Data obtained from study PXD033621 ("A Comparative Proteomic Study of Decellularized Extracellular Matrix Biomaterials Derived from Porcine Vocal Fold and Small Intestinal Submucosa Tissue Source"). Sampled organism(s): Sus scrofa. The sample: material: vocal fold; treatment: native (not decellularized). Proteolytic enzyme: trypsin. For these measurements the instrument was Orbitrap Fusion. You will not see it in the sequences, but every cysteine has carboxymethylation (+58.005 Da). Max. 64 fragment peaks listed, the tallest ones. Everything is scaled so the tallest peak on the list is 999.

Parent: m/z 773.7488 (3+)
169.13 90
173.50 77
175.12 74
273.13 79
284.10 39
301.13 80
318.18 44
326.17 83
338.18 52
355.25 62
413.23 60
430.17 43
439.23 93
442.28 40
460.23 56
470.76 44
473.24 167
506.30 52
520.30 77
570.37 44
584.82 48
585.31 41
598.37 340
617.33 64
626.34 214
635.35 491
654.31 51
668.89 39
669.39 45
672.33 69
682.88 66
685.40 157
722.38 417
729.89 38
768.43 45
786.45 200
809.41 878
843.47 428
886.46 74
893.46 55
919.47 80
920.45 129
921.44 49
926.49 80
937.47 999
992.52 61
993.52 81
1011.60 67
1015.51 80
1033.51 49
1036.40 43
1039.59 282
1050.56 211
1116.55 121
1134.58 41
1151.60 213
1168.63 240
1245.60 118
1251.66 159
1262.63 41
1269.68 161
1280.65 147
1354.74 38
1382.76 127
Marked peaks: 175.12 y1 +R; 338.18 y2 +Y; 439.23 y3 +T; 635.35 y5 +PV; 318.18 y5++; 722.38 y6 +S; 809.41 y7 +S; 937.47 y8 +Q; 1050.56 y9 +L; 1151.60 y10 +T; 1280.65 y11 +E; 355.25 b3 +RVV; 442.28 b4 +S; 598.37 b6 +GV; 685.40 b7 +S; 786.45 b8 +T; 843.47 b9 +G; 470.76 b10++ +P; 1039.59 b11 +V; 520.30 b11++; 1168.63 b12 +E; 584.82 b12++; 1269.68 b13 +T; 1382.76 b14 +L; 919.47 y8-H2O; 920.45 y8-NH3; 460.23 y8-H2O++; 1134.58 y10-NH3; 1262.63 y11-H2O; 729.89 y13-H2O++; 768.43 b8-H2O; 413.23 b9-H2O++; 1251.66 b13-H2O; 626.34 b13-H2O++; 682.88 b14-H2O++; 1011.60 a11; 326.17 internal PVE
Suggested sequence: RVVSGVSTGPVETLQSSPVTYR (high, 99%)
Modified residues: none
Formula: C100H167N29O34
Mass error: +0.7 ppm
Matched intensity: 79%
Backbone bonds with an ion: 17 of 21
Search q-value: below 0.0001
Precursor neutral mass: 2318.225 Da
Order not fixed by the main ion series: R1-V3, G5-V6, P18-V19